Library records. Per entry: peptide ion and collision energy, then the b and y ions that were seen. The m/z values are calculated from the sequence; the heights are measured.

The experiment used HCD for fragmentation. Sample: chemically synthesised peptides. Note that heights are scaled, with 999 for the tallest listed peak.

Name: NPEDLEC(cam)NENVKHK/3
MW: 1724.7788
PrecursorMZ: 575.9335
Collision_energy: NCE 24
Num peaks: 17
147.113 90 y1
212.103 279 b2
284.172 176 y2
313.193 22 y5(2+)
341.146 140 b3
434.735 29 y7(2+)
456.173 80 b4
514.751 351 y8(2+)
569.257 37 b5
579.272 770 y9(2+)
625.378 80 y5
635.814 327 y10(2+)
693.328 999 y11(2+)
698.299 70 b6
757.849 723 y12(2+)
790.344 40 b13(2+)
806.375 304 y13(2+)

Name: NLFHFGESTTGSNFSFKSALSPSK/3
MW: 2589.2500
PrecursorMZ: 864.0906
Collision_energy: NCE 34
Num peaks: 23
147.113 401 y1
228.134 405 b2
234.145 214 y2
331.198 999 y3
375.203 167 b3
418.230 491 y4
512.262 414 b4
602.351 180 y6
659.330 139 b5
689.383 456 y7
716.352 97 b6
779.399 110 y15(2+)
817.478 235 y8
845.394 195 b7
964.546 210 y9
1033.474 108 b9
1040.005 123 y20(2+)
1051.578 340 y10
1108.535 222 y21(2+)
1182.069 141 y22(2+)
1191.543 136 b11
1198.647 117 y11
1312.690 100 y12

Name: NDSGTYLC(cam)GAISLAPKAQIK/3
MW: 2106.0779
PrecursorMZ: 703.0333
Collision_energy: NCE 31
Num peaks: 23
147.113 404 y1
230.077 999 b2
260.197 180 y2
317.109 388 b3
342.724 78 y6(2+)
374.131 54 b4
388.255 63 y3
459.293 109 y4
475.178 70 b5
478.300 91 y9(2+)
598.872 247 y12(2+)
678.887 812 y13(2+)
684.440 838 y6
735.429 587 y14(2+)
755.477 478 y7
816.961 404 y15(2+)
867.485 144 y16(2+)
895.995 327 y17(2+)
939.511 169 y18(2+)
955.594 740 y9
1068.678 235 y10
1196.736 178 y12
1356.767 168 y13

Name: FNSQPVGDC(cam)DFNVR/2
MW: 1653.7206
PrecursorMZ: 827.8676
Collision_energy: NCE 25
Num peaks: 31
175.119 30 y1
262.119 268 b2
274.187 17 y2
349.151 111 b3
388.230 26 y3
477.209 164 b4
491.706 1 y8(2+)
535.299 43 y4
541.240 8 y9(2+)
574.262 14 b5
589.767 342 y10(2+)
650.326 17 y5
653.796 44 y11(2+)
673.330 43 b6
697.312 36 y12(2+)
730.352 7 b7
754.333 8 y13(2+)
810.356 96 y6
845.379 8 b8
925.383 43 y7
982.405 269 y8
1005.409 3 b9
1081.473 49 y9
1120.436 5 b10
1178.526 999 y10
1267.505 2 b11
1306.584 18 y11
1381.548 2 b12
1393.616 45 y12
1480.616 4 b13
1507.659 1 y13

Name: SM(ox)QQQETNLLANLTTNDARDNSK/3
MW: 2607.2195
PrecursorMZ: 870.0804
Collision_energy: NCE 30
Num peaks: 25
147.113 106 y1
234.145 127 y2
235.075 688 b2
363.133 467 b3
463.215 100 y4
491.192 240 b4
561.263 202 y10(2+)
617.805 108 y11(2+)
674.826 170 y12(2+)
690.353 300 y6
710.345 475 y13(2+)
766.887 264 y14(2+)
823.429 228 y15(2+)
880.450 492 y16(2+)
930.974 999 y17(2+)
995.495 952 y18(2+)
1020.470 459 y9
1059.525 922 y19(2+)
1121.518 538 y10
1123.554 592 y20(2+)
1187.583 421 y21(2+)
1234.602 180 y11
1348.645 305 y12
1419.682 357 y13
1532.766 115 y14

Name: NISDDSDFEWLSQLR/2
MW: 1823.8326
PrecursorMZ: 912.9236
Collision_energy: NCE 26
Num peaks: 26
175.119 167 y1
228.134 838 b2
288.203 202 y2
315.166 140 b3
416.262 200 y3
430.193 65 b4
503.294 999 y4
545.220 81 b5
616.378 641 y5
632.252 63 b6
747.279 102 b7
799.360 135 y13(2+)
802.457 787 y6
855.902 48 y14(2+)
894.348 75 b8
931.500 497 y7
1023.390 124 b9
1078.568 340 y8
1193.595 228 y9
1209.469 90 b10
1280.627 280 y10
1322.554 73 b11
1395.654 184 y11
1409.586 11 b12
1510.681 228 y12
1597.713 689 y13

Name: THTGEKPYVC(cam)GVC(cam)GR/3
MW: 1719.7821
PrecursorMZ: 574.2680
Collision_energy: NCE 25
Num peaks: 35
175.119 6 y1
232.140 8 y2
239.114 534 b2
246.123 3 y4(2+)
274.634 2 y5(2+)
340.162 74 b3
354.649 44 y6(2+)
376.190 13 b7(2+)
392.171 34 y3
397.183 5 b4
404.184 17 y7(2+)
457.722 37 b8(2+)
491.239 19 y4
507.256 69 b9(2+)
526.226 30 b5
534.242 87 y9(2+)
548.261 142 y5
587.271 45 b10(2+)
598.289 58 y10(2+)
615.782 13 b11(2+)
654.321 26 b6
662.810 14 y11(2+)
665.316 9 b12(2+)
691.321 248 y12(2+)
708.292 216 y6
741.845 999 y13(2+)
745.332 6 b13(2+)
773.842 2 b14(2+)
807.360 64 y7
810.375 8 y14(2+)
914.437 10 b8
970.423 19 y8
1013.505 12 b9
1067.476 121 y9
1195.571 3 y10

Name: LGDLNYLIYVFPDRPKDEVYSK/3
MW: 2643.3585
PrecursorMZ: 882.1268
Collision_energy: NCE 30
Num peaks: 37
147.113 72 y1
171.113 125 b2
199.108 7 y3(2+)
234.145 228 y2
286.140 999 b3
397.208 261 y3
399.224 94 b4
513.267 113 b5
561.301 63 y9(2+)
618.815 7 y10(2+)
625.319 152 y5
667.341 203 y11(2+)
676.330 163 b6
740.346 34 y6
740.875 283 y12(2+)
789.414 94 b7
790.409 226 y13(2+)
840.443 7 b14(2+)
868.441 17 y7
871.941 626 y14(2+)
902.498 28 b8
928.483 575 y15(2+)
965.494 30 y8
985.025 626 y16(2+)
1065.562 10 b9
1066.557 313 y17(2+)
1121.595 59 y9
1123.578 280 y18(2+)
1124.586 216 b19(2+)
1180.120 59 y19(2+)
1237.634 59 y20(2+)
1266.145 108 y21(2+)
1333.675 159 y11
1480.743 113 y12
1579.812 49 y13
1742.875 56 y14
1855.959 16 y15

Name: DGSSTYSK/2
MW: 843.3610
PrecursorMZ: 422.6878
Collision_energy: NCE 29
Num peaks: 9
147.113 370 y1
173.056 641 b2
234.145 720 y2
260.088 148 b3
397.208 513 y3
498.256 540 y4
585.288 999 y5
672.320 735 y6
729.341 214 y7

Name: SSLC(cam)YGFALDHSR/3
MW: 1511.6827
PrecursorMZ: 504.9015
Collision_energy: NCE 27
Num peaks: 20
175.071 234 b2
175.119 38 y1
257.622 23 y4(2+)
262.151 40 y2
288.155 36 b3
314.164 50 y5(2+)
349.683 40 y6(2+)
399.210 122 y3
423.217 112 y7(2+)
448.186 23 b4
451.728 339 y8(2+)
533.259 749 y9(2+)
613.275 999 y10(2+)
627.321 194 y5
669.817 344 y11(2+)
698.358 310 y6
713.333 86 y12(2+)
845.426 131 y7
902.448 406 y8
1065.511 180 y9

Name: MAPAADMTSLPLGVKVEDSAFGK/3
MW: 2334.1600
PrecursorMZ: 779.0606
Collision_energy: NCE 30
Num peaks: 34
147.113 103 y1
203.085 271 b2
204.134 362 y2
300.138 123 b3
351.203 288 y3
371.175 109 b4
422.240 62 y4
442.212 76 b5
490.756 98 y9(2+)
509.272 327 y5
540.290 39 y10(2+)
557.239 44 b6
568.801 96 y11(2+)
624.299 104 y6
673.869 999 y13(2+)
730.411 184 y14(2+)
753.341 207 y7
773.927 292 y15(2+)
824.451 570 y16(2+)
852.410 354 y8
889.971 502 y17(2+)
947.485 575 y18(2+)
980.505 314 y9
983.004 887 y19(2+)
1018.522 594 y20(2+)
1067.048 358 y21(2+)
1079.573 66 y10
1102.567 22 y22(2+)
1136.595 244 y11
1249.679 83 y12
1346.731 870 y13
1459.816 44 y14
1546.848 56 y15
1647.895 17 y16

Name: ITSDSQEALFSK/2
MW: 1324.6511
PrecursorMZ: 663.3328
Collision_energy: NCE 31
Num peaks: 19
147.113 158 y1
215.139 597 b2
234.145 220 y2
381.213 303 y3
417.198 38 b4
455.237 32 y8(2+)
494.297 178 y4
556.267 29 y10(2+)
565.334 191 y5
606.791 108 y11(2+)
632.289 35 b6
694.377 203 y6
822.436 128 y7
832.368 56 b8
909.468 331 y8
945.452 27 b9
1024.495 230 y9
1111.527 999 y10
1212.574 423 y11